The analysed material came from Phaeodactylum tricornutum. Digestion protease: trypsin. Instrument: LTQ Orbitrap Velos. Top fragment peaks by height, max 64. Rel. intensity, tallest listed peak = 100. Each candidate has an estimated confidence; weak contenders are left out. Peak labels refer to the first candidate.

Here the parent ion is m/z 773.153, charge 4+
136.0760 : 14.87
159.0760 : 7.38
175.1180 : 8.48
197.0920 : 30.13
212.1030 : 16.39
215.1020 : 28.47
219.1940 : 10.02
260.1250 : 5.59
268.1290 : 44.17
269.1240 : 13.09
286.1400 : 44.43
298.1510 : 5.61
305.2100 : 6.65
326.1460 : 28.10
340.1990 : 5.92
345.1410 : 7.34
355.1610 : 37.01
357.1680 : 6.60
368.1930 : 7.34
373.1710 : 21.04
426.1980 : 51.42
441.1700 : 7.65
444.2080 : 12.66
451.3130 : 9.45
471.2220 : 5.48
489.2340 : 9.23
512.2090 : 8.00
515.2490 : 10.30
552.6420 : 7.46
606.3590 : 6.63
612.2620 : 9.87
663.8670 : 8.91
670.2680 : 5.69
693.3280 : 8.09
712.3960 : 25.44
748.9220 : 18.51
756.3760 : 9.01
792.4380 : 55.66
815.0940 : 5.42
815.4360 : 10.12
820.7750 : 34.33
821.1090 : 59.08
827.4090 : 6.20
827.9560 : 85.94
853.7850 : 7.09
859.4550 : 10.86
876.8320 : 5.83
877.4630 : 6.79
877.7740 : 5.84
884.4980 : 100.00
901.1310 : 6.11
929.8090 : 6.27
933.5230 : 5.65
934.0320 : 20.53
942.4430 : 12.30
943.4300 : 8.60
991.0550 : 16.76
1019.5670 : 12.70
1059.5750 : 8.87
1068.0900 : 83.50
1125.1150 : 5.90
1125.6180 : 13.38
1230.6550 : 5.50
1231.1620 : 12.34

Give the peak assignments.
y1 175.1180, y7(2+) 606.3590, y8(2+) 663.8670, y10(2+) 748.9220, y11(2+) 792.4380, y12(2+) 827.9560, y13(2+) 884.4980, y14(2+) 934.0320, y15(2+) 991.0550, y16(2+) 1019.5670, y17(2+) 1068.0900, y17(3+) 712.3960, y18(2+) 1125.1150, y20(2+) 1230.6550, y20(3+) 820.7750, b2 215.1020, b3 286.1400, b4 373.1710, b5 444.2080, b6 515.2490, y17-NH3(2+) 1059.5750, b2-H2O 197.0920, b3-H2O 268.1290, b4-H2O 355.1610, b5-H2O 426.1980, b7-H2O 612.2620, AS internal 159.0760, PN internal 212.1030, TAS internal 260.1250, NPG internal 269.1240, PNN internal 326.1460, SAAD internal 345.1410, PGNV internal 368.1930, DPNN internal 441.1700, tag ion 305.2100, y20(3+)+i 821.1090, y18(2+)+i 1125.6180, y20(2+)+i 1231.1620

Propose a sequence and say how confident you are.
(+42.01)-ATASAADPNNPGNVLASAVDTEINK(+304.21)FR
Match confidence: secure

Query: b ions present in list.
b2, b3, b4, b5 and b6.

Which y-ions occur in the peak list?
y1, y7, y8, y10, y11, y12, y13, y14, y15, y16, y17, y18 and y20.

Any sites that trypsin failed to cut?
Count: 1. Location: after K25.

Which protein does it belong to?
Prefoldin subunit 6 (PTTT1_LOCUS3490, A0A8J9RZN3), residues 2 to 28.